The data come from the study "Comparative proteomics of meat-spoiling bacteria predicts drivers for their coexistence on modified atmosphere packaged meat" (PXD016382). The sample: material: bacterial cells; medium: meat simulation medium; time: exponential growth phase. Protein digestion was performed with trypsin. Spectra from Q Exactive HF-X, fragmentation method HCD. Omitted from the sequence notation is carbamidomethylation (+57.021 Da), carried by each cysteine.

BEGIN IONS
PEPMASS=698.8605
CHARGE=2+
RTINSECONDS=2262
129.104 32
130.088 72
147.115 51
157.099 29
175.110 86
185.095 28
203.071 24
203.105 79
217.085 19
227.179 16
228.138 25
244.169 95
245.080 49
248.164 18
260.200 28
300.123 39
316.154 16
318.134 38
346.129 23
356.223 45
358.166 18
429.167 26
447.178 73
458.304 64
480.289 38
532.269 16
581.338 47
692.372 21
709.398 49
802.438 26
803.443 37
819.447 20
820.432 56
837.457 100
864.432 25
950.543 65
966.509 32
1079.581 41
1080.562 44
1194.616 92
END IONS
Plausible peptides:
1. TTDEIQQTGYLK	0.99
Elemental formula: C60H97N15O23
Precursor error: +13.1 ppm
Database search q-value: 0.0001
Source protein: Beta-ketoacyl-[acyl-carrier-protein] synthase III (fabH, A0A2R7ZZJ5)
Residues: 203-214
Organism: Carnobacterium divergens
Neutral mass: 1395.706 Da
Fragment matches: y7 at 837.457 | y10 at 1194.616 | a2 at 175.110 | b2 at 203.105 | b4 at 447.178 | y1-NH3 at 130.088 | y8 at 950.543 | y7-NH3 at 820.432 | y1 at 147.115 | int. DE at 245.080 | y6 at 709.398 | y5 at 581.338 | y9 at 1079.581 | b3-H2O at 300.123 | b3 at 318.134 | y4 at 480.289 | y1-H2O at 129.104 | y2 at 260.200 | b2-H2O at 185.095 | b4-H2O at 429.167 | int. TDE at 346.129 | y6-NH3 at 692.372 | y7-H2O at 819.447 | int. TD at 217.085 | int. DEI at 358.166